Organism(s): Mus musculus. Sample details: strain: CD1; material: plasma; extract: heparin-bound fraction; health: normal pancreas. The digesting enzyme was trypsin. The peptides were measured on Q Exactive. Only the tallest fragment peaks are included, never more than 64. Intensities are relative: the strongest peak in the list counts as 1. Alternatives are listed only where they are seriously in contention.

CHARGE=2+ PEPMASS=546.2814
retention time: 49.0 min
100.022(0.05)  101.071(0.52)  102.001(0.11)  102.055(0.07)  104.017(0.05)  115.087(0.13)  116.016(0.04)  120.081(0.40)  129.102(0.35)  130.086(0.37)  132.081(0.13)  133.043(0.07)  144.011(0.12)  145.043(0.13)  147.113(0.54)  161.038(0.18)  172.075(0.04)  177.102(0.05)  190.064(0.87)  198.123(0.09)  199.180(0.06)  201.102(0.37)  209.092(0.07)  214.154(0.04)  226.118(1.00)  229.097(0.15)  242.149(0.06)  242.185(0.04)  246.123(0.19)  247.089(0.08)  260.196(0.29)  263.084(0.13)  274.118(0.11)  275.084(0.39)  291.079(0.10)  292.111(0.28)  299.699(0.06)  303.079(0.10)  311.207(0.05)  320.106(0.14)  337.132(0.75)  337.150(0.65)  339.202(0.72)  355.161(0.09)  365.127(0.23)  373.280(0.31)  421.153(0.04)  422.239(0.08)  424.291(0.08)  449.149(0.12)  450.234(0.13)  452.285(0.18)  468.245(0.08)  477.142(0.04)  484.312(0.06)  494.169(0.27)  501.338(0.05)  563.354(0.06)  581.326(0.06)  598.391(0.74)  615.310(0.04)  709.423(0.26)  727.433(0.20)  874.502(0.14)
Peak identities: 147.113: y1; 260.196: y2; 373.280: y3; 501.338: y4; 598.391: y5; 299.699: y5++; 727.433: y6; 874.502: y7; 365.127: b2; 494.169: b3; 129.102: y1-H2O; 130.086: y1-NH3; 242.185: y2-H2O; 484.312: y4-NH3; 709.423: y6-H2O; 190.064: a1; 337.132: a2; 198.123: int(PQ-CO); 214.154: int(QL-CO); 226.118: int(PQ); 242.149: int(QL); 337.150: int(EPQ-H2O); 339.202: int(PQL); 355.161: int(EPQ); 452.285: int(PQLL); 468.245: int(EPQL); 101.071: Imm-Q; 102.055: Imm-E; 120.081: Imm-F; 133.043: Imm-C(cam)
Possible sequences:
#1 [Carbamidomethyl]-C[Carbamidomethyl]FEPQLLK, probability 75%
#2 other, probability 25%